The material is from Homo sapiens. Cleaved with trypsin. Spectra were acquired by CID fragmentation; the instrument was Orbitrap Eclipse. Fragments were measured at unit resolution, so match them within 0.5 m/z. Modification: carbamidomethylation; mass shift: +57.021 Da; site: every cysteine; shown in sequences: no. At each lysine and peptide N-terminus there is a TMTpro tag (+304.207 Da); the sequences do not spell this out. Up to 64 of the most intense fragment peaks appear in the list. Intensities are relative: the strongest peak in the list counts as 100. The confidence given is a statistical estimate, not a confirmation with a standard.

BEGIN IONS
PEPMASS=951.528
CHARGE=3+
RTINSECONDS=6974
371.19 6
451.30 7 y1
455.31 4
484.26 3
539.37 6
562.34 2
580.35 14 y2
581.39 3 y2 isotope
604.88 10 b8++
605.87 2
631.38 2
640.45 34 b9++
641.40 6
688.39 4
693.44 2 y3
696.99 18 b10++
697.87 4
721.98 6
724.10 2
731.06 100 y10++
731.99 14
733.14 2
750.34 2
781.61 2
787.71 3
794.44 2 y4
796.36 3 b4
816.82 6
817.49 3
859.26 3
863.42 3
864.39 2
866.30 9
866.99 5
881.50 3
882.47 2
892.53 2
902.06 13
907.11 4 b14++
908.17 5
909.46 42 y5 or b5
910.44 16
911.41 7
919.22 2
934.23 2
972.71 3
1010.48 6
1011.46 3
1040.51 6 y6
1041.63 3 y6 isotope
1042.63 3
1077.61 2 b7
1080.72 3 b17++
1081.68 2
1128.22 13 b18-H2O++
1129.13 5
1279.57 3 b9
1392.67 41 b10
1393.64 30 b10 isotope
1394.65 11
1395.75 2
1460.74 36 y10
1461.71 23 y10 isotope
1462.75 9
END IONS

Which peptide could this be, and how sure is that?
{"ICM(ox)AIPAMAIPPLIMDTLEK": "98%"}

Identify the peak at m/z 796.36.
m/z 796.36 represents b4, namely the first 4 residues (ICMA), charge 1+.

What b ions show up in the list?
b4, b7, b8, b9, b10, b14 and b17.

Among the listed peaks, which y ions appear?
y1, y2, y3, y4, y6 and y10.